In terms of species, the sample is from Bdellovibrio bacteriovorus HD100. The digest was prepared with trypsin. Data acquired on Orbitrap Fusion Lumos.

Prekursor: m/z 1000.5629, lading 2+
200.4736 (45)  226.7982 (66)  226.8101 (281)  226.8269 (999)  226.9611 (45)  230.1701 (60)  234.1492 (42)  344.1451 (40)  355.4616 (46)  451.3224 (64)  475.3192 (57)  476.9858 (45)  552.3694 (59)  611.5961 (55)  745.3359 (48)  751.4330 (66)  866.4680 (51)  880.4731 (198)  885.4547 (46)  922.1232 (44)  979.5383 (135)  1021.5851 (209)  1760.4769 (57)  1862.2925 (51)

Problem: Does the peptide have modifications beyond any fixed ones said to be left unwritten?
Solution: Yes. The peptide carries the following: a TMTpro tag on the N-terminus and a TMTpro tag on K13.

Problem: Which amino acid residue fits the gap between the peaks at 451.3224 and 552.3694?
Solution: Taking the difference yields 101.0470, in agreement with threonine (T), residue mass 101.0477.

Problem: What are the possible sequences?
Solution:
#1 [+304.2071]-GIFEEVPDGLSTK[+304.2071] - almost certain

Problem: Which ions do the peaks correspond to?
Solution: [(451.3224, "y(1)"), (552.3694, "y(2)"), (1021.5851, "y(7)"), (475.3192, "b(2)"), (751.4330, "b(4)"), (880.4731, "b(5)"), (979.5383, "b(6)")]